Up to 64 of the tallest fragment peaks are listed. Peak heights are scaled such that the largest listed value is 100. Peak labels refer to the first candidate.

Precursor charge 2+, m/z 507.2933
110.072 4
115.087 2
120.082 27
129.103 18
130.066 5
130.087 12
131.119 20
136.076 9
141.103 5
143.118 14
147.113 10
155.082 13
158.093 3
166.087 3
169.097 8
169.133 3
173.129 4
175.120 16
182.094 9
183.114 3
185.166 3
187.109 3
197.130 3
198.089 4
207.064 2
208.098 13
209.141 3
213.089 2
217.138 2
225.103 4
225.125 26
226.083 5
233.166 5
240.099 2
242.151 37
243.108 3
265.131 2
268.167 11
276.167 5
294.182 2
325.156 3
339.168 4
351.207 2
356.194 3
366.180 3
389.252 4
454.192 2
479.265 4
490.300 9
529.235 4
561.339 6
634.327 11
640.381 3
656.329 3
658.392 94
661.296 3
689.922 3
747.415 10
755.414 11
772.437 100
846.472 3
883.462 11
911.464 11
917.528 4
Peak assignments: 175.120 -> y1; 276.167 -> y2; 389.252 -> y3; 490.300 -> y4; 561.339 -> y5; 658.392 -> y6; 772.437 -> y7; 242.151 -> b2; 356.194 -> b3; 158.093 -> y1-NH3; 640.381 -> y6-H2O; 755.414 -> y7-NH3; 883.462 -> y8-NH3; 225.125 -> b2-NH3; 339.168 -> b3-NH3; 141.103 -> internal PA-CO; 169.097 -> internal PA; 243.108 -> internal QN
Best hit: IQNPATITR 99%
Theoretical neutral mass: 1012.5665 Da | Mass error: +5.4 ppm | Order not shown by the fragments: I1-Q2

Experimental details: Sampled organism(s): Homo sapiens. The peptide ions were fragmented by HCD.